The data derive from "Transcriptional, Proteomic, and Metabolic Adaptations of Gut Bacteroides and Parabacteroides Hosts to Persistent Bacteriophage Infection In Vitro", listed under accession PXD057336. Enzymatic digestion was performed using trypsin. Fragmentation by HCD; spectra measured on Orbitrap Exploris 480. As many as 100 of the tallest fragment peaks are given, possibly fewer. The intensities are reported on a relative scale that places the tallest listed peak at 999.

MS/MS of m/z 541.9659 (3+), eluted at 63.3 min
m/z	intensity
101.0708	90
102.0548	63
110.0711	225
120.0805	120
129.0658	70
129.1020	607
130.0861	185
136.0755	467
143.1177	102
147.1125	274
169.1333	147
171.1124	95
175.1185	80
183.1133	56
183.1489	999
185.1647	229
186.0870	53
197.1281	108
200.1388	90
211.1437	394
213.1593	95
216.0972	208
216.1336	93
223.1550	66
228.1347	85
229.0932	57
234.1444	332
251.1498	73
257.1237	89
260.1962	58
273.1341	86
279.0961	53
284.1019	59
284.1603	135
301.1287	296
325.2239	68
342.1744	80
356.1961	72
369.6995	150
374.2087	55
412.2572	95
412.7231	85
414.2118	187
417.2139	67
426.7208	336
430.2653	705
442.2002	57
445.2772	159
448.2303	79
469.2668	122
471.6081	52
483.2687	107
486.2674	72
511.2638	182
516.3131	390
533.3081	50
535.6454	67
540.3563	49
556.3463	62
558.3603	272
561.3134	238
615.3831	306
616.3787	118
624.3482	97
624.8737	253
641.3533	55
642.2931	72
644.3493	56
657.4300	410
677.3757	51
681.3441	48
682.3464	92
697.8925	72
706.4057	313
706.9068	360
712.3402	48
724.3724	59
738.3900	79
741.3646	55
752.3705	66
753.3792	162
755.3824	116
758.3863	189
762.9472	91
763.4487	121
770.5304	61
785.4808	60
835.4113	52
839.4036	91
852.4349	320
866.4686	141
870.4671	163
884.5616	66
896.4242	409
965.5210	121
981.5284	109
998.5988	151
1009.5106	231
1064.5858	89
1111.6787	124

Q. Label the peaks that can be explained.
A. y1 +K = 147.1125, y2 +I = 260.1962, y4 +GQ = 445.2772, y5 +A = 516.3131, y6 +V = 615.3831, y8 +GL = 785.4808, b3 +RQY = 448.2303, b4 +I = 561.3134, b5 +Y = 724.3724, b6 +D = 839.4036, b7 +G = 896.4242, b8 +L = 1009.5106, y1-H2O = 129.1020, y1-NH3 = 130.0861, immonium Q = 101.0708, immonium Y = 136.0755

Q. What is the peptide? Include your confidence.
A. {"RQYIYDGLVAGQIK": "confident"}

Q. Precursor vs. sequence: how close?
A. The calculated m/z equals 541.9666; accordingly, the error equals -1.3 ppm.

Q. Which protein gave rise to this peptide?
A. SusC/RagA family TonB-linked outer membrane protein (DWW10_10320, A0A412Y9A3, Bacteroides intestinalis), residues 384 to 397; number of other genes with the same peptide: 4.